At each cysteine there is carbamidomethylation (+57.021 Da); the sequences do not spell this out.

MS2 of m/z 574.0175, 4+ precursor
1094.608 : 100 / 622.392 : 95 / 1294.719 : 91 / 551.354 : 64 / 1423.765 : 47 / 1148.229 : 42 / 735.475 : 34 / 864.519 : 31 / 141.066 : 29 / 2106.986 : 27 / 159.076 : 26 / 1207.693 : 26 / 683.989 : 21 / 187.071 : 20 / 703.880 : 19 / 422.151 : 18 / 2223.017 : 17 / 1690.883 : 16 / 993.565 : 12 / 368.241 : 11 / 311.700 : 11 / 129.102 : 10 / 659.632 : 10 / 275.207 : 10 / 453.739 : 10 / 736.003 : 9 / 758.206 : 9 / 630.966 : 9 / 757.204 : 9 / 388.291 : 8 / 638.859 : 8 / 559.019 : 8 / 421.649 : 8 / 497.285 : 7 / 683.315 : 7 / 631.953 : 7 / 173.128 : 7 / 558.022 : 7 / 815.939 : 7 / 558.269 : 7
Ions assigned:
| m/z | ion |
|---|---|
| 129.102 | y1-H2O |
| 159.076 | a2 |
| 187.071 | b2 |
| 275.207 | y2 |
| 311.700 | y5++ |
| 368.241 | y6++ |
| 388.291 | y3 |
| 497.285 | y8++ |
| 551.354 | y4 |
| 622.392 | y5 |
| 638.859 | y11-H2O++ |
| 703.880 | y12-NH3++ |
| 735.475 | y6 |
| 757.204 | b6 |
| 864.519 | y7 |
| 993.565 | y8 |
| 1094.608 | y9 |
| 1207.693 | y10 |
| 1294.719 | y11 |
| 1423.765 | y12 |
| 2106.986 | y17 |
Assignment: ADLEM(ox)QIESLTEELAYLKK and an iron(III) ion in place of three protons (+52.911 Da), position not fixed by the fragments
Match confidence: 90%
Other contenders: -
Source protein: Keratin, type I cytoskeletal 10 (KRT10, P13645) | Residues: 267-285

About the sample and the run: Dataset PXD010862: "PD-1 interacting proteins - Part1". Material from Mus musculus was analysed. Short-term expanded CD4+ T cells were lysed in n-dodecyl-β-maltoside buffer. Affinity purification was on Strep-Tactin beads with D-biotin elution, then tryptic digestion. Analysis was on an Orbitrap Fusion Lumos using DDA HCD for the spectral library and SWATH-MS for quantification. Sample conditions: material: CD4+ effector T cells; extract: Strep-Tactin affinity purification of PD-1 complexes. Digestion: trypsin. Spectra were acquired on Orbitrap Fusion Lumos. Fragment m/z values are singly charged equivalents where a charge could be assigned, and as recorded otherwise.